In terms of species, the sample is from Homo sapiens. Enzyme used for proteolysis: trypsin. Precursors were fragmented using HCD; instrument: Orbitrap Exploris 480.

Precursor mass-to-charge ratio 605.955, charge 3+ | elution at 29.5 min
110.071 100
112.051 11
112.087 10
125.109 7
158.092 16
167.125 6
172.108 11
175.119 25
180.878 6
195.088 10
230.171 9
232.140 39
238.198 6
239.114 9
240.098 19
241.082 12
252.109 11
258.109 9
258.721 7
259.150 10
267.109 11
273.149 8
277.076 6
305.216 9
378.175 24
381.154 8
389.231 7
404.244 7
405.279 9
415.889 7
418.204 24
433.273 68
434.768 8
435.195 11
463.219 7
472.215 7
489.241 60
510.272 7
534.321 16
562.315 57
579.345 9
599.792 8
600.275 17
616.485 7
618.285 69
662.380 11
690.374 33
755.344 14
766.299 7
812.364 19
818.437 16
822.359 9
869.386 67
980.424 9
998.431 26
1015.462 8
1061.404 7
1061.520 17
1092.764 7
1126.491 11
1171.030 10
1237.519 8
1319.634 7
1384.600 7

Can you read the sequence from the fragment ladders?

The precursor m/z of 605.955 at charge 3+ translates to a neutral mass of 1814.843 Da.

From the C-terminus, the y series, with water plus one proton (19.018) as its origin:
y1 175.119: +156.101 = R
y2 232.140: +57.021 = G
y ion 418.204: +186.064 = a gap that fits W, or A + D, or E + G (order open)
y ion 489.241: +71.037 = A
y ion 618.285: +129.044 = E
y ion 755.344: +137.059 = H
y ion 812.364: +57.020 = G
y ion 869.386: +57.022 = G
y ion 998.431: +129.045 = E
y ion 1126.491: +128.060 = Q
Remainder from the last y ion to MH+: 689.36 = unidentified residues

b series, read from the N-terminus, beginning at a proton (1.007):
b1 433.273: +432.266 = Q with the terminal +304.21
b2 562.315: +129.042 = E
b3 690.374: +128.059 = Q
b4 818.437: +128.063 = Q
b ion 1061.520: +243.083 = a gap that fits D + Q, or E + N, or G + W (order open)

Partial sequence: (+304.21)-QEQQEGGHEA<186.064>GR.

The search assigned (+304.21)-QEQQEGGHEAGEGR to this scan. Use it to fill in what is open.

GE weighs 186.064, for the gap of 186.064.
The whole peptide comes to 1814.847 Da, against 1814.843 measured.

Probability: 0.99
Matched peaks: 110.071 = Imm-H; 618.285 = y6; 433.273 = b1; 869.386 = y9; 489.241 = y5; 562.315 = b2; 232.140 = y2; 690.374 = b3; 998.431 = y10; 175.119 = y1; 378.175 = y7^2; 418.204 = y4; 812.364 = y8; 240.098 = int(EQ-H2O); 600.275 = p-NH3^3; 1061.520 = b7; 534.321 = a2; 158.092 = y1-NH3; 818.437 = b4; 755.344 = y7; 662.380 = a3; 267.109 = int(HE); 435.195 = y9^2; 1126.491 = y11; 252.109 = int(GGH); 112.087 = Imm-R-NH3; 195.088 = int(GH); 305.216 = whole tag; 258.109 = int(EQ); 980.424 = y10-H2O; 239.114 = int(HE-CO); 405.279 = a1; 381.154 = int(EGGH); 1237.519 = y12-NH3; 599.792 = b8^2; 472.215 = y5-NH3